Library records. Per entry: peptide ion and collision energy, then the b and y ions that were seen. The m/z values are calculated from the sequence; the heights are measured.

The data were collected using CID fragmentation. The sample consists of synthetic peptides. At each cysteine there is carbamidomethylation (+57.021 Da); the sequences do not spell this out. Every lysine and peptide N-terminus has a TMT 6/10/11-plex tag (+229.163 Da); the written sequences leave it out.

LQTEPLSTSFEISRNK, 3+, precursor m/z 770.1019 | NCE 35
343.254 12 b1
376.276 53 y1
423.772 6 y5 2+
471.313 12 b2
488.293 6 y6 2+
490.319 18 y2
561.827 12 y7 2+
572.361 18 b3
605.343 12 y8 2+
646.420 18 y3
655.867 12 y9 2+
699.383 18 y10 2+
701.403 53 b4
733.452 24 y4
755.925 47 y11 2+
798.456 6 b5
804.451 100 y12 2+
846.536 12 y5
868.973 12 y13 2+
909.994 6 b14 2+
911.540 24 b6
919.497 35 y14 2+
967.015 18 b15 2+
975.578 29 y6
983.526 29 y15 2+
998.572 12 b7
1310.727 12 y9

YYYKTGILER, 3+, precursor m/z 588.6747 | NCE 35
175.119 8 y1
304.162 1 y2
393.234 7 b1
417.246 2 y3
523.332 4 y7 2+
530.330 2 y4
538.813 9 b4 2+
556.297 15 b2
604.864 6 y8 2+
617.847 26 b6 2+
674.389 53 b7 2+
686.395 24 y9 2+
688.399 5 y6
719.360 2 b3
730.931 25 b8 2+
795.453 100 b9 2+

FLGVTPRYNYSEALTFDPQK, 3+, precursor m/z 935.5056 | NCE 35
358.711 1 y4 2+
376.276 12 y1
377.239 2 b1
490.323 3 b2
500.811 3 b7 2+
504.334 2 y2
547.344 1 b3
582.342 2 b8 2+
601.387 41 y3
646.413 2 b4
716.414 5 y4
747.460 5 b5
821.420 1 y12 2+
828.933 14 b12 2+
863.482 4 y5
864.451 8 b13 2+
902.951 20 y13 2+
920.993 18 b14 2+
964.530 3 y6
971.517 11 b15 2+
1029.528 1 y15 2+
1045.051 3 b16 2+
1077.614 3 y7
1080.052 4 y16 2+
1102.565 100 b17 2+
1148.651 2 y8
1158.097 4 y18 2+
1163.677 1 b8
1214.639 7 y19 2+
1277.720 2 b9
1364.726 2 y10
1527.816 1 b11
1641.832 2 y12

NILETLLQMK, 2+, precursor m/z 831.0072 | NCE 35
344.213 44 b1
376.276 42 y1
457.297 53 b2
507.316 57 y2
570.381 46 b3
602.862 1 y8 2+
635.375 61 y3
659.404 8 y9 2+
699.424 100 b4
748.459 74 y4
800.472 40 b5
861.543 32 y5
913.556 54 b6
962.591 68 y6
1026.640 51 b7
1091.633 53 y7
1154.698 45 b8
1204.717 66 y8
1285.739 17 b9
1317.801 23 y9

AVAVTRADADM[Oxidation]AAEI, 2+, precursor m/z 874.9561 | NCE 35
301.207 7 b1
400.276 9 b2
471.313 11 b3
507.301 33 b8 2+
542.819 5 b9 2+
550.254 1 y5
570.381 9 b4
600.333 78 b10 2+
665.281 3 y6
671.429 4 b5
673.850 11 b11 2+
709.369 21 b12 2+
736.318 4 y7
744.888 50 b13 2+
809.409 100 b14 2+
827.530 7 b6
898.567 3 b7
1013.594 20 b8
1078.483 1 y10
1084.631 5 b9
1179.531 5 y11
1199.658 12 b10
1278.599 4 y12
1346.694 1 b11
1349.637 6 y13
1448.705 4 y14
1488.768 2 b13

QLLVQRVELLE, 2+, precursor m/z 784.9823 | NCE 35
261.145 1 y2
358.229 17 b1
443.753 3 y7 2+
471.313 14 b2
484.316 10 b6 2+
533.850 6 b7 2+
584.397 36 b3
598.372 70 b8 2+
654.914 77 b9 2+
683.465 19 b4
711.456 100 b10 2+
758.441 7 y6
811.524 9 b5
886.499 9 y7
967.625 3 b6
985.568 19 y8
1066.693 3 b7
1098.652 18 y9
1195.736 5 b8
1211.736 21 y10
1308.820 5 b9

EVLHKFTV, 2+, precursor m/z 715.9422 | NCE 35
354.716 1 b4 2+
359.213 51 b1
430.763 17 y5 2+
458.281 58 b2
487.305 3 y6 2+
533.345 100 b5 2+
536.839 4 y7 2+
571.365 72 b3
606.879 83 b6 2+
657.403 62 b7 2+
708.424 21 b4
723.460 41 y4
860.519 75 y5
973.603 52 y6
1072.672 34 y7